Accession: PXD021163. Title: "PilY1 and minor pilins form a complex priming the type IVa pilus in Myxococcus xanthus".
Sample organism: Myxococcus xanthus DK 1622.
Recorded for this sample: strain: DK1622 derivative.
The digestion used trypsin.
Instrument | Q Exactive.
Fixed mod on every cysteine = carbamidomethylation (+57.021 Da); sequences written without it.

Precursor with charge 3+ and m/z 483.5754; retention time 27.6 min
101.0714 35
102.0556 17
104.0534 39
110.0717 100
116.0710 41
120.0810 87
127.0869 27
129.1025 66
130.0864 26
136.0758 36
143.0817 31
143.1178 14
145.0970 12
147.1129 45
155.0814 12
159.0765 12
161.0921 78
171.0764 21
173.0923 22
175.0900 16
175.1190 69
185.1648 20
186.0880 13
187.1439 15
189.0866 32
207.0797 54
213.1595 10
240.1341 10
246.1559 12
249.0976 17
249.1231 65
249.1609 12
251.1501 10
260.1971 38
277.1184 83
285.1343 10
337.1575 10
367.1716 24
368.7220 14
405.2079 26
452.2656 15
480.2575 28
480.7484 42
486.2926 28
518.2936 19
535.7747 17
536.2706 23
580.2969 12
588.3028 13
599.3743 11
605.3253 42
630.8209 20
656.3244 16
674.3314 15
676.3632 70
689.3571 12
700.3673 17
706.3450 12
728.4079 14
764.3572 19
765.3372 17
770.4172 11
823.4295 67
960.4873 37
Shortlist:
  TSTAQHFASLTER (99%)
Mods: none; Calculated mass: 1447.7056 Da; Share of listed intensity explained: 48%; Backbone bonds with an ion: 10 of 12; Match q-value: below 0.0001; Source protein: Phosphohistidine phosphatase SixA (MXAN_5338, Q1D1I5); Protein positions: 32-44; Species: Myxococcus xanthus
Marked peaks:
101.0714: immonium Q
102.0556: immonium E
110.0717: immonium H
120.0810: immonium F
145.0970: internal-TA-CO
155.0814: internal-TA-H2O
159.0765: internal-AS
161.0921: a2
171.0764: b2-H2O
173.0923: internal-TA
175.1190: y1
189.0866: b2
285.1343: internal-HF
405.2079: y3
480.7484: y8 2+
518.2936: y4
535.7747: y9-H2O 2+
580.2969: y10 2+
588.3028: y5-NH3
605.3253: y5
630.8209: y11 2+
674.3314: y12 2+
676.3632: y6
823.4295: y7
960.4873: y8